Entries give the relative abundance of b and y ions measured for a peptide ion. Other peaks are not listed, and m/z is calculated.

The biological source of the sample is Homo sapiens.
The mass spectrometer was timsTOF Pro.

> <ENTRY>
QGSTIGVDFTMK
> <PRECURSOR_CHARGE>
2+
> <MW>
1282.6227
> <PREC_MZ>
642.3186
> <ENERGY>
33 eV
379.201 = 100 <y3>
797.386 = 84 <y7>
526.269 = 70 <y4>
641.296 = 67 <y5>
758.368 = 61 <b8>
740.365 = 59 <y6>
910.470 = 54 <y8>
643.341 = 41 <b7>
1011.518 = 33 <y9>
END

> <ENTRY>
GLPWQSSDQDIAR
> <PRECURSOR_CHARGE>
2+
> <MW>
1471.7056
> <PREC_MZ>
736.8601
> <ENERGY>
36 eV
804.385 = 100 <y7>
1019.475 = 86 <y9>
891.417 = 51 <y8>
246.156 = 50 <y2>
1205.555 = 40 <y10>
474.267 = 38 <y4>
717.353 = 35 <y6>
669.336 = 35 <b6>
1302.607 = 34 <y11>
582.303 = 33 <b5>
602.326 = 26 <y5>
END

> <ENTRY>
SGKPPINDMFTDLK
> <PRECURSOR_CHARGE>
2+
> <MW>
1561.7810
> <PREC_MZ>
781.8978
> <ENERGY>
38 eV
1303.599 = 100 <b12>
623.340 = 81 <y5>
370.208 = 74 <b4>
1096.534 = 74 <y9>
580.345 = 62 <b6>
273.156 = 58 <b3>
1087.524 = 53 <b10>
476.271 = 50 <y4>
1188.572 = 46 <b11>
809.415 = 37 <b8>
1290.640 = 36 <y11>
754.380 = 33 <y6>
694.388 = 8 <b7>
END

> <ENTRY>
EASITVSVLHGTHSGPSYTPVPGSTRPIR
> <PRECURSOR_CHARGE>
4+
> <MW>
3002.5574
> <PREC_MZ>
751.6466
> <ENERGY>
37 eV
883.511 = 100 <y8>
540.320 = 80 <y10^2>
1109.080 = 63 <y21^2>
764.418 = 59 <y14^2>
715.891 = 58 <y13^2>
502.251 = 56 <b5>
1202.130 = 51 <y23^2>
836.444 = 50 <y16^2>
792.928 = 42 <y15^2>
1052.538 = 41 <y20^2>
904.974 = 40 <y17^2>
984.008 = 40 <y19^2>
442.259 = 39 <y8^2>
672.375 = 38 <y12^2>
1109.561 = 31 <b22^2>
710.365 = 30 <b14^2>
666.849 = 29 <b13^2>
955.498 = 29 <y18^2>
288.119 = 28 <b3>
1251.664 = 28 <y24^2>
590.844 = 28 <y11^2>
1158.614 = 28 <y22^2>
401.203 = 26 <b4>
541.357 = 24 <y4>
688.351 = 23 <b7>
1180.680 = 23 <y11>
1195.632 = 23 <b12>
642.405 = 22 <y5>
1079.632 = 21 <y10>
385.256 = 18 <y3>
601.319 = 14 <b6>
END

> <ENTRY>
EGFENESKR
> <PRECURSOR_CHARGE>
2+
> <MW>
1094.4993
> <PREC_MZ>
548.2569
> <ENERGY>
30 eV
303.214 = 100 <y2>
519.289 = 69 <y4>
390.246 = 65 <y3>
762.374 = 57 <y6>
633.331 = 46 <y5>
909.442 = 32 <y7>
966.464 = 15 <y8>
END

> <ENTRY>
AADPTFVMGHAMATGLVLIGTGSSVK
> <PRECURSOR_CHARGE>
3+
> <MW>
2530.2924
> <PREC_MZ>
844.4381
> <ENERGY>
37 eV
635.336 = 100 <y7>
861.504 = 89 <y9>
748.420 = 88 <y8>
514.237 = 61 <b10^2>
729.829 = 50 <b15^2>
1130.678 = 46 <y12>
701.318 = 39 <b14^2>
456.209 = 37 <b5>
1089.077 = 36 <y22^2>
892.447 = 34 <b18^2>
549.755 = 34 <b11^2>
786.371 = 32 <b16^2>
333.213 = 31 <y3>
1193.101 = 31 <b25^2>
965.018 = 30 <y20^2>
420.245 = 29 <y4>
1137.603 = 29 <y23^2>
977.500 = 28 <b20^2>
948.989 = 25 <b19^2>
1038.553 = 24 <y21^2>
578.314 = 24 <y6>
702.346 = 24 <b7>
835.905 = 24 <b17^2>
1195.116 = 23 <y24^2>
1571.734 = 23 <b16>
603.277 = 21 <b6>
849.964 = 19 <y18^2>
477.267 = 17 <y5>
960.572 = 17 <y10>
1073.656 = 14 <y11>
258.108 = 14 <b3>
915.484 = 14 <y19^2>
1302.763 = 13 <y14>
1027.467 = 13 <b10>
1229.544 = 8 <b12>
1300.581 = 7 <b13>
END

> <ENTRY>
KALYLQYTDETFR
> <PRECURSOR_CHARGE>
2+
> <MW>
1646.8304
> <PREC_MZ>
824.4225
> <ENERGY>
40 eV
667.305 = 100 <y5>
931.416 = 89 <y7>
476.287 = 88 <b4>
552.278 = 71 <y4>
768.352 = 68 <y6>
1335.622 = 67 <y10>
589.371 = 65 <b5>
1172.558 = 58 <y9>
1059.474 = 53 <y8>
END